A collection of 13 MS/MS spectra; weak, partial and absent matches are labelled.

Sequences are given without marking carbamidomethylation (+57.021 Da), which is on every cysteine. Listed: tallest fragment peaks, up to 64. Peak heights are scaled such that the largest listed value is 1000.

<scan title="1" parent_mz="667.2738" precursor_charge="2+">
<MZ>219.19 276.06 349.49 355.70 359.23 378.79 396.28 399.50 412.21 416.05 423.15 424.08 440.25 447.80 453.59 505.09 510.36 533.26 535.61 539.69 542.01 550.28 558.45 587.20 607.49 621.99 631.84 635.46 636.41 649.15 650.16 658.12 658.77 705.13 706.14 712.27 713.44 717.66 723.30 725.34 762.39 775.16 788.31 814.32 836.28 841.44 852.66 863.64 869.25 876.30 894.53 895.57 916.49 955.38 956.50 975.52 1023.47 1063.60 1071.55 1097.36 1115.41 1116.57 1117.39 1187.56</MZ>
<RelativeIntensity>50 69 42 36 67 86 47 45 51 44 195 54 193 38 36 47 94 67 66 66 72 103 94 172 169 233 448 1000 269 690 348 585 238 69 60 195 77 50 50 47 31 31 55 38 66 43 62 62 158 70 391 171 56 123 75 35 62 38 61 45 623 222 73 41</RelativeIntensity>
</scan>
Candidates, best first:
#1 AM[+15.9949]CNETTSFEK (confident, 99%)
Chemical formula: C53H84N14O22S2
Intensity explained: 37%
Organism: Homo sapiens
Observed mass: 1332.533 Da
Fragment annotation:
  1115.41 y9
  658.12 precursor-H2O++
  631.84 y10++
  621.99 b5
  1116.57 y9 13C
  423.15 y3
  712.27 y6
  955.38 y8
  558.45 y9++
  510.36 y4
  713.44 y6 13C
  956.50 y8 13C
  705.13 b6-H2O
  276.06 y2
  424.08 y3 13C
  723.30 b6
  1097.36 y9-H2O
  841.44 y7

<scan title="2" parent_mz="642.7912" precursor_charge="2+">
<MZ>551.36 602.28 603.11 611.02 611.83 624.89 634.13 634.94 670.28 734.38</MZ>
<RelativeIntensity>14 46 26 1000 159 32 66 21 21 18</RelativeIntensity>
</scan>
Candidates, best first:
#1 SGSYRPNNM[+15.9949]SR (tentative, 60%)
Observed mass: 1283.568 Da
Fragment annotation:
  551.36 b5

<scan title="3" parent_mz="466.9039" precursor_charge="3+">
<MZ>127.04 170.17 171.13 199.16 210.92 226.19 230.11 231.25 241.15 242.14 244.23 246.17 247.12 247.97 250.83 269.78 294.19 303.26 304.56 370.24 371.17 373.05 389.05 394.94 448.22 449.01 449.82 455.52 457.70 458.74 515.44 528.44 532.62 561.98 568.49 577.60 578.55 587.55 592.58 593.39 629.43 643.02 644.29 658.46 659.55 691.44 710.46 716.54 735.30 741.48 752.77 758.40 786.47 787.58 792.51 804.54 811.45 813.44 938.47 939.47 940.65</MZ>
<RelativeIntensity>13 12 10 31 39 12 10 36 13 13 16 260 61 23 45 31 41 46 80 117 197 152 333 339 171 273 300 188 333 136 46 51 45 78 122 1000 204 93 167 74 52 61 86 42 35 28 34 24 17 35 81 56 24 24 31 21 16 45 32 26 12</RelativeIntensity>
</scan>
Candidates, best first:
#1 SKKQEGPGPEDAR (confident, 99%)
Chemical formula: C57H95N19O22
Intensity explained: 35%
Organism: Homo sapiens
Observed mass: 1397.690 Da
Fragment annotation:
  577.60 b11++
  246.17 y2
  371.17 y7++
  592.58 y11++
  568.49 b11-H2O++
  587.55 y5
  644.29 y6
  528.44 y10++
  658.46 b6
  294.19 y5++
  741.48 y7
  199.16 b2-NH3

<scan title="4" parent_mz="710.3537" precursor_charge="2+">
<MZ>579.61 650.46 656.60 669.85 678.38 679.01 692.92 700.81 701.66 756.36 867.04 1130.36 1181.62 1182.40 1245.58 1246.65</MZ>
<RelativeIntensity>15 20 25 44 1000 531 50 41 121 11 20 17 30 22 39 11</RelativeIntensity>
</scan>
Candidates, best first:
#1 RQILETM[+15.9949]QNDR (fairly confident, 90%)
Chemical formula: C56H98N20O21S
Intensity explained: 27%
Organism: Homo sapiens
Observed mass: 1418.693 Da
Fragment annotation:
  679.01 y5
  1130.36 b9

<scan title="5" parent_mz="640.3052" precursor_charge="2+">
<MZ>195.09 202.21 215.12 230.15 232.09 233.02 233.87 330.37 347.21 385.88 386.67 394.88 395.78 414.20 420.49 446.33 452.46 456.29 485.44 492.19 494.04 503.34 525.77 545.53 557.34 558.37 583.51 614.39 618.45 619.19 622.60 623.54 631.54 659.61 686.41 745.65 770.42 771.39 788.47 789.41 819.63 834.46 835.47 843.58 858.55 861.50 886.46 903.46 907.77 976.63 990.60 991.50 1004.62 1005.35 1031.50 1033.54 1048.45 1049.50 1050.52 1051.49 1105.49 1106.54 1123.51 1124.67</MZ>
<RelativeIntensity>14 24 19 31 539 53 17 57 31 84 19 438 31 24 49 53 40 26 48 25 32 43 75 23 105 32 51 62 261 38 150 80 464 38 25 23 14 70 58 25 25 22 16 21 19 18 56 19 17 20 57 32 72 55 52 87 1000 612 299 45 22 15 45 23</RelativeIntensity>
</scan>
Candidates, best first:
#1 TQFDEGRVDGR (confident, 99%)
Chemical formula: C52H82N18O20
Intensity explained: 70%
Organism: Homo sapiens
Observed mass: 1278.596 Da
Fragment annotation:
  1048.45 b9
  1049.50 b9 13C
  232.09 y2
  631.54 precursor-H2O++
  394.88 y7++
  1050.52 y9
  1033.54 y9-NH3
  385.88 y7-H2O++
  525.77 y9++
  771.39 y7-NH3
  788.47 y7
  886.46 y8-NH3
  446.33 y4
  1031.50 b9-NH3
  1051.49 y9 13C
  347.21 y3
  230.15 b2
  789.41 y7 13C
  492.19 b4
  202.21 a2
  834.46 b7
  1105.49 b10
  1106.54 b10 13C
  770.42 y7-H2O

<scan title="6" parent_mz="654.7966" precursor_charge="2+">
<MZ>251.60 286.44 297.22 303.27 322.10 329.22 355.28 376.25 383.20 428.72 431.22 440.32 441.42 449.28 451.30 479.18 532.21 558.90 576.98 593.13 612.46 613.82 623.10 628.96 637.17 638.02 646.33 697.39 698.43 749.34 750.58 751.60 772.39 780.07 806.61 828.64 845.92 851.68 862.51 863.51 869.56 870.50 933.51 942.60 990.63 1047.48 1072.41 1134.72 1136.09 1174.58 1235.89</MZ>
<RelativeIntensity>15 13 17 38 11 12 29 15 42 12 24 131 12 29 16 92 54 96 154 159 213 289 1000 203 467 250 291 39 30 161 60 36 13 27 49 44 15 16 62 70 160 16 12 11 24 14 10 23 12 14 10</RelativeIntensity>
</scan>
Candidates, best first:
#1 M[+15.9949]GNGALHGDHQR (confident, 99%)
Chemical formula: C51H81N21O18S
Intensity explained: 21%
Organism: Homo sapiens
Observed mass: 1307.579 Da
Fragment annotation:
  612.46 y5
  749.34 y6
  869.56 b9
  440.32 y3
  558.90 b11-H2O++
  862.51 y7
  697.39 b7
  303.27 y2
  990.63 y9
  1134.72 b11
  870.50 b9 13C
  441.42 y3 13C

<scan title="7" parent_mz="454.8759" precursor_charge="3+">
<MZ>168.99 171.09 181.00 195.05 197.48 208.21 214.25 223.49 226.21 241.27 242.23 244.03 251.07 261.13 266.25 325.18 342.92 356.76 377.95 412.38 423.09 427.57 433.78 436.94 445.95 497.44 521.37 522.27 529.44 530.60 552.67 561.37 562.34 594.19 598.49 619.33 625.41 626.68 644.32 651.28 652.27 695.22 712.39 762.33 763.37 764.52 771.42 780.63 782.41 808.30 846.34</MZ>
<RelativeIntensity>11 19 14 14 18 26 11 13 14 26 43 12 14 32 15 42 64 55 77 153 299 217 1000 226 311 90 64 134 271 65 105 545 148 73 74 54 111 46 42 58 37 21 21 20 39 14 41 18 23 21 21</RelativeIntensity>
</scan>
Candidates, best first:
#1 LKM[+15.9949]EGHEAM[+15.9949]ER (confident, 99%)
Chemical formula: C54H91N17O20S2
Intensity explained: 31%
Organism: Homo sapiens
Observed mass: 1361.606 Da
Fragment annotation:
  561.37 y9++
  423.09 y7++
  412.38 b7-H2O++
  522.27 y4
  625.41 y10++
  552.67 y9-H2O++ or y9-NH3++
  651.28 y5
  356.76 b6++
  242.23 b2
  712.39 b6

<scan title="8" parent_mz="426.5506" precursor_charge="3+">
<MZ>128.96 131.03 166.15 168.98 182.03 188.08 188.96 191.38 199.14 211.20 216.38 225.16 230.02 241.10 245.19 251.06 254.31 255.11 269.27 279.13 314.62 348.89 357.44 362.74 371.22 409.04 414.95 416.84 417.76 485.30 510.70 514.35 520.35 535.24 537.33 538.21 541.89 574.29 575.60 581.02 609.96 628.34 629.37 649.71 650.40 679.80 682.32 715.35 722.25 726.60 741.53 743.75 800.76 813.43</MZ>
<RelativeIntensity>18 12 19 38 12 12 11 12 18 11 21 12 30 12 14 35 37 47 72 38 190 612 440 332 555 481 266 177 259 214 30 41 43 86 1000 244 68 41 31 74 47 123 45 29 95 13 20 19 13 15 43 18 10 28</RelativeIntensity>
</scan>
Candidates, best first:
#1 TRQQNISM[+15.9949]QR (confident, 99%)
Chemical formula: C49H88N20O18S
Intensity explained: 44%
Organism: Homo sapiens
Observed mass: 1276.630 Da
Fragment annotation:
  537.33 y4
  371.22 b6++
  414.95 b7++
  538.21 y4 13C
  314.62 b5++
  628.34 b5
  650.40 y5
  269.27 y4++
  629.37 b5 13C
  741.53 b6
  520.35 y4-NH3
  514.35 b4

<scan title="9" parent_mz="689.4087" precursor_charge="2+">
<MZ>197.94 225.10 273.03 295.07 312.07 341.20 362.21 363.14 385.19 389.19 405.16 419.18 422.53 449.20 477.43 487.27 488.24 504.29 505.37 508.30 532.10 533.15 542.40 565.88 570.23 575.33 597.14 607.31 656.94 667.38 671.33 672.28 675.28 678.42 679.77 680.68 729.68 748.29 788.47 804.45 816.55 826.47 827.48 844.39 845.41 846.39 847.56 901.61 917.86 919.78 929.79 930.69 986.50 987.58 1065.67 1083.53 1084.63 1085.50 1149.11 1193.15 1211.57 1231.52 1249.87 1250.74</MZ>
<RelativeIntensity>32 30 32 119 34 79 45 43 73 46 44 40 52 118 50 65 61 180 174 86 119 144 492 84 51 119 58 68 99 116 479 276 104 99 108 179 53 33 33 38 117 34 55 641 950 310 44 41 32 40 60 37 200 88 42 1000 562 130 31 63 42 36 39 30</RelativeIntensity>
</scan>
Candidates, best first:
#1 EFQSLLKGLKSK (leaning, 80%)
Observed mass: 1376.803 Da
Fragment annotation:
  542.40 y10-H2O++
  680.68 precursor-H2O++
  532.10 y5
  362.21 y3
  405.16 b3

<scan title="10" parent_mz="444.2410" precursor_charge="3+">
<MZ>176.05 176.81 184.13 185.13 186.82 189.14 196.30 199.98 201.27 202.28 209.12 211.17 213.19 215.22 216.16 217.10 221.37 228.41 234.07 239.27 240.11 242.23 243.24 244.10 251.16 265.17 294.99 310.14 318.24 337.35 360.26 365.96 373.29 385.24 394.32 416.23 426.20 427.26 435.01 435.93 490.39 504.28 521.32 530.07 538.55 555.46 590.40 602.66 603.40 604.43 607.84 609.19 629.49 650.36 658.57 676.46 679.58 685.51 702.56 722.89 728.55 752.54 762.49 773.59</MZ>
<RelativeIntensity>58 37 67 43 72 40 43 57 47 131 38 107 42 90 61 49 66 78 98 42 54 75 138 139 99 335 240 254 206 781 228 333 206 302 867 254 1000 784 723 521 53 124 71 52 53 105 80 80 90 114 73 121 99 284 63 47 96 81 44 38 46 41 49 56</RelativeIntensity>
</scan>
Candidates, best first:
#1 DKEKTKPTNNR (fairly confident, 90%)
Chemical formula: C54H95N19O20
Intensity explained: 15%
Organism: Homo sapiens
Observed mass: 1329.701 Da
Fragment annotation:
  365.96 b6++
  385.24 y3-H2O
  416.23 y7++
  373.29 b3
  244.10 b2
  202.28 y3++
  504.28 y4
  251.16 b4++

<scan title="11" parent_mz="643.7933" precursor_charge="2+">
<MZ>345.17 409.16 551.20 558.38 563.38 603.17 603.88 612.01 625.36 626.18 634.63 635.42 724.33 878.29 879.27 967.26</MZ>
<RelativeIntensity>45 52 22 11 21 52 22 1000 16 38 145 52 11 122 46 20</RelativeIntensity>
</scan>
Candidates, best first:
#1 YRNELSDM[+15.9949]SR (fairly confident, 90%)
Chemical formula: C51H83N17O20S
Intensity explained: 25%
Organism: Homo sapiens
Observed mass: 1285.572 Da
Fragment annotation:
  634.63 precursor-H2O++
  878.29 b7
  409.16 y3
  879.27 b7 13C
  563.38 b4
  967.26 y8
  724.33 y6

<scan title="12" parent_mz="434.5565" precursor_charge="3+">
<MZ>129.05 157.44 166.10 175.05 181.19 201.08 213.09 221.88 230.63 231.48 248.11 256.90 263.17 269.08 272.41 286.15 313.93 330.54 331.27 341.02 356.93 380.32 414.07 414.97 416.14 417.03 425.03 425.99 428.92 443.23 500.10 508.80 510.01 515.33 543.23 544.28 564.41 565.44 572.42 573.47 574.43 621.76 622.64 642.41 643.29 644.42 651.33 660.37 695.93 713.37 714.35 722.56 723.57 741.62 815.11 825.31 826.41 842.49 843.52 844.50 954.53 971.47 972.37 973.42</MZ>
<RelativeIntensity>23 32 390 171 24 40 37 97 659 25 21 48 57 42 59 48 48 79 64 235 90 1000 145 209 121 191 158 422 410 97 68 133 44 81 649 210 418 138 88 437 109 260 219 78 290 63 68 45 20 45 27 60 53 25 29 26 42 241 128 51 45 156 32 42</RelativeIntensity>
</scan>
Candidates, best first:
#1 REQEVAEERR (confident, 99%)
Chemical formula: C51H88N20O20
Intensity explained: 63%
Organism: Homo sapiens
Observed mass: 1300.648 Da
Fragment annotation:
  380.32 y6++
  230.63 y3++
  543.23 b4
  573.47 y9++
  564.41 b9++
  428.92 precursor-H2O+++
  166.10 y2++
  643.29 y5-NH3
  842.49 b7
  544.28 b4 13C
  175.05 y1
  971.47 b8
  414.07 b3
  508.80 y8++
  843.52 b7 13C
  443.23 y3-NH3
  515.33 a4
  331.27 y2
  644.42 y5-NH3 13C
  286.15 b2
  713.37 b6
  660.37 y5
  269.08 b2-NH3
  972.37 b8 13C
  714.35 b6 13C
  129.05 a1

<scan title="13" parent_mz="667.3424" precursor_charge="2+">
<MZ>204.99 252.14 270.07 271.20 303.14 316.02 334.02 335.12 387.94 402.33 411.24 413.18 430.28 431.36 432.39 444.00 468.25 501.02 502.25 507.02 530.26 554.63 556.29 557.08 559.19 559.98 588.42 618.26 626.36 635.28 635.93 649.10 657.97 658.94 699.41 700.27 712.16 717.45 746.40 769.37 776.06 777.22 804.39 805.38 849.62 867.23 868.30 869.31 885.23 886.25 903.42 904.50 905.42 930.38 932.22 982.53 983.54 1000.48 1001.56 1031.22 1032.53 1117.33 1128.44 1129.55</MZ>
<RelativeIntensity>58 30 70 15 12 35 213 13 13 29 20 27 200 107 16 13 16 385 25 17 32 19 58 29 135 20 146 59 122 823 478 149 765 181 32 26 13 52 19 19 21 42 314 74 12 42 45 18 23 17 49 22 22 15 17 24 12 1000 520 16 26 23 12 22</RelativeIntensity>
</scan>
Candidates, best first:
#1 M[+15.9949]GEPVSESVVKR (confident, 99%)
Chemical formula: C55H96N16O20S
Intensity explained: 56%
Organism: Homo sapiens
Observed mass: 1332.670 Da
Fragment annotation:
  1000.48 y9
  657.97 precursor-H2O++
  1001.56 y9 13C
  501.02 y9++
  804.39 y7
  334.02 b3
  588.42 y5
  805.38 y7 13C
  204.99 b2
  556.29 y10-H2O++
  717.45 y6
  903.42 y8
  316.02 b3-H2O
  530.26 b5
  699.41 y6-H2O
  402.33 y3
  413.18 b4-H2O
  982.53 y9-H2O
  904.50 y8 13C
  1129.55 y10
  303.14 y2

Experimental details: Sample: Homo sapiens. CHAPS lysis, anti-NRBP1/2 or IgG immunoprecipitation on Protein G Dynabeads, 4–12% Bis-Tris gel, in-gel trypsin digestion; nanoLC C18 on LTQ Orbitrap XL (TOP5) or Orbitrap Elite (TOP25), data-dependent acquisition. Proteolysis was carried out with trypsin. Low-resolution MS/MS; allow 0.5 m/z on fragment masses.